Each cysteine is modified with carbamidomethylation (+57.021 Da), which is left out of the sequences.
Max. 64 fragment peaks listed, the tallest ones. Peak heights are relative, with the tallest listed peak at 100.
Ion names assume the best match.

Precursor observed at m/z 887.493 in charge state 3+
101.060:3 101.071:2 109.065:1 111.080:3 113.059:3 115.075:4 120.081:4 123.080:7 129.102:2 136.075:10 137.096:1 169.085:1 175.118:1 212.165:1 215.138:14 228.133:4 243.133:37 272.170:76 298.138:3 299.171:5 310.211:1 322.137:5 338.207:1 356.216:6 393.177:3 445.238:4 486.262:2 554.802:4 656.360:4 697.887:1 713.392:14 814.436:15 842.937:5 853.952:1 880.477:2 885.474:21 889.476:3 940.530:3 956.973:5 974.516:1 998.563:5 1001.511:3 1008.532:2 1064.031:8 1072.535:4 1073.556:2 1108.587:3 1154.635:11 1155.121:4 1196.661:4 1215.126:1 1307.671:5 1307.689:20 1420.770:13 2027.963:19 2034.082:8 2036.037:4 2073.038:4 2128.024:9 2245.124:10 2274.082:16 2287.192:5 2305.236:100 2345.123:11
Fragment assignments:
ion	m/z
y1	175.118
y2	272.170
y4	486.262
y7	713.392
y8	814.436
y9	885.474
y10	998.563
y22	2305.236
b2	243.133
b3	356.216
y11-H2O 2+	554.802
b3-H2O	338.207
a2	215.138
int. GGI	228.133
int. PAE	298.138
immonium Q	101.071
Peptide call: ELIPAEEALRLLDAQLATGGIVDPR (0.90)
Calculated monoisotopic mass: 2659.4545 Da | Bond coverage: 9 of 24 | Source protein: Plectin (Plec, Q9QXS1) | Position in protein: 3933-3957 | Organism: Mus musculus | Precursor neutral mass: 2659.457 Da

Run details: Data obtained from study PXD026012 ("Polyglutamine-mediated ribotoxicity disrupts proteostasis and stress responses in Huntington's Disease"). Organisms in this study: Homo sapiens and Mus musculus. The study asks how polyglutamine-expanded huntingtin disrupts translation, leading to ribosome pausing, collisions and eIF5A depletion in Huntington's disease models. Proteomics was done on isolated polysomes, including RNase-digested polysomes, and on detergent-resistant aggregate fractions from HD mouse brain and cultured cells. Sample details: method: HCD, Orbitrap MS/MS peak list (MaxQuant). The digesting enzyme was trypsin. Fragment m/z values are singly charged equivalents where a charge could be assigned, and as recorded otherwise.